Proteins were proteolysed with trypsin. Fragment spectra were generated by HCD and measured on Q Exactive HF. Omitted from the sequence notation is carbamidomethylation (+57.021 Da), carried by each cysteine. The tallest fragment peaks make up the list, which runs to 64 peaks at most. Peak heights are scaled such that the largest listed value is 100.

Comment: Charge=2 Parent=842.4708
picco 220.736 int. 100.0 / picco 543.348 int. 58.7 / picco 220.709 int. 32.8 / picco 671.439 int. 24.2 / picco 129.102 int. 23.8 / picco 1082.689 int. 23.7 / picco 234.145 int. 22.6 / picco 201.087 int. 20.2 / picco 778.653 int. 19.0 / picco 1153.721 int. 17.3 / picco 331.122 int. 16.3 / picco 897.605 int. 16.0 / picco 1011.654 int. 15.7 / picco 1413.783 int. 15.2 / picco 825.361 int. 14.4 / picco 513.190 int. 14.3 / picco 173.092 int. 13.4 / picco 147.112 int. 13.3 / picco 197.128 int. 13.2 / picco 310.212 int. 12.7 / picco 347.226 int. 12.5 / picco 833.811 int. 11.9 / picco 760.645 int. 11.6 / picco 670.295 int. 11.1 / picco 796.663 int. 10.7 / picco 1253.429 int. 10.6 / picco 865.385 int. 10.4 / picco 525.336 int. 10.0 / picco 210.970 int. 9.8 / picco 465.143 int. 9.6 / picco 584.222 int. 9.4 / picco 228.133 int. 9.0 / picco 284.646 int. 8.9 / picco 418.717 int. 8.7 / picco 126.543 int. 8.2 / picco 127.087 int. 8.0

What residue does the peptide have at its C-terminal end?
Lysine [K].

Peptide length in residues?
The peptide is 17 residues long.

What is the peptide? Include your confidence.
1. AEGGTDAANLLKPVLSK | secure

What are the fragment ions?
ion	m/z
y1-H2O	129.102
y1	147.112
a2	173.092
int PV	197.128
b2	201.087
int NL	228.133
y2	234.145
int PVL	310.212
int GGTD	331.122
y3	347.226
b6-H2O	513.190
y5-H2O	525.336
y5	543.348
b7-H2O	584.222
y6	671.439
y8	897.605
y9	1011.654
y10	1082.689
y11	1153.721

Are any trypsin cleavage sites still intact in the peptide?
Missed sites: 0.

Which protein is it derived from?
Heat shock protein 101 (PF3D7_1116800, Q8IIJ8), residues 318 to 334.

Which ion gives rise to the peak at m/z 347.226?
What appears at m/z 347.226 is y3, namely the last 3 residues (LSK), charge 1+.

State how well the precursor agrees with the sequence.
The m/z should be 842.4674 in theory, so the error is +4.0 ppm.